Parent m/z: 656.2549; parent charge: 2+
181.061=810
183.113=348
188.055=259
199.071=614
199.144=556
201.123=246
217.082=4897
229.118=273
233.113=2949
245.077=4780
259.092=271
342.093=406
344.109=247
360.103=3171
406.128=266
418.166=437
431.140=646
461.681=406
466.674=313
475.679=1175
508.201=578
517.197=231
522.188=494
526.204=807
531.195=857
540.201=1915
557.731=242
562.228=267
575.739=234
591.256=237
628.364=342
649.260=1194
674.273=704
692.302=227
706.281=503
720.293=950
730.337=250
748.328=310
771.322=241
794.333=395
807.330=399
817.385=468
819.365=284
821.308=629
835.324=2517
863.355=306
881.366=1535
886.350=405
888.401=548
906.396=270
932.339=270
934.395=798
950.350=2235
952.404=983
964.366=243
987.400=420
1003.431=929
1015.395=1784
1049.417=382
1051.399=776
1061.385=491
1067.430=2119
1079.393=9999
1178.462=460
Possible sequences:
  DEDASRM[Oxidation]EEVD (prob. 99%)
Mods: oxidation on M7
Chemical formula: C49H78N14O26S
Calculated mass: 1310.4932 Da
Precursor error: +1.5 ppm
Cleavages seen: 9 of 10
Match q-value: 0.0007
Residues whose order the peaks leave open: D1-E2
Assigned peaks:
181.061=810 (unassigned)
183.113=348 (unassigned)
188.055=259 (unassigned)
199.071=614 (unassigned)
199.144=556 (unassigned)
201.123=246 (internal-EV-CO)
217.082=4897 (a2)
229.118=273 (internal-EV)
233.113=2949 (y2)
245.077=4780 (b2)
259.092=271 (internal-EE)
342.093=406 (b3-H2O)
344.109=247 (unassigned)
360.103=3171 (b3)
406.128=266 (internal-M[Oxidation]EE)
418.166=437 (unassigned)
431.140=646 (b4)
461.681=406 (unassigned)
466.674=313 (b8-H2O^2)
475.679=1175 (b8^2)
508.201=578 (unassigned)
517.197=231 (unassigned)
522.188=494 (unassigned)
526.204=807 (unassigned)
531.195=857 (b9-H2O^2)
540.201=1915 (b9^2)
557.731=242 (unassigned)
562.228=267 (internal-RM[Oxidation]EE)
575.739=234 (unassigned)
591.256=237 (unassigned)
628.364=342 (unassigned)
649.260=1194 (unassigned)
674.273=704 (b6)
692.302=227 (unassigned)
706.281=503 (unassigned)
720.293=950 (unassigned)
730.337=250 (y6-CH4SO)
748.328=310 (unassigned)
771.322=241 (unassigned)
794.333=395 (y6)
807.330=399 (unassigned)
817.385=468 (unassigned)
819.365=284 (unassigned)
821.308=629 (b7)
835.324=2517 (unassigned)
863.355=306 (y7-H2O)
881.366=1535 (y7)
886.350=405 (b8-CH4SO)
888.401=548 (y8-CH4SO)
906.396=270 (unassigned)
932.339=270 (b8-H2O)
934.395=798 (y8-H2O)
950.350=2235 (b8)
952.404=983 (y8)
964.366=243 (unassigned)
987.400=420 (unassigned)
1003.431=929 (y9-CH4SO)
1015.395=1784 (b9-CH4SO)
1049.417=382 (y9-H2O)
1051.399=776 (a9)
1061.385=491 (b9-H2O)
1067.430=2119 (y9)
1079.393=9999 (b9)
1178.462=460 (b10)

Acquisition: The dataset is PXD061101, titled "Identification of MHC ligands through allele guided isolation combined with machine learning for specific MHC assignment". Species of origin: Homo sapiens. The sample: strain: LP-1; material: cell line MHC class I immunopeptides; extract: 50% acetonitrile C18 elution. No protease was added before measurement. Recorded with HCD fragmentation (instrument: Q Exactive).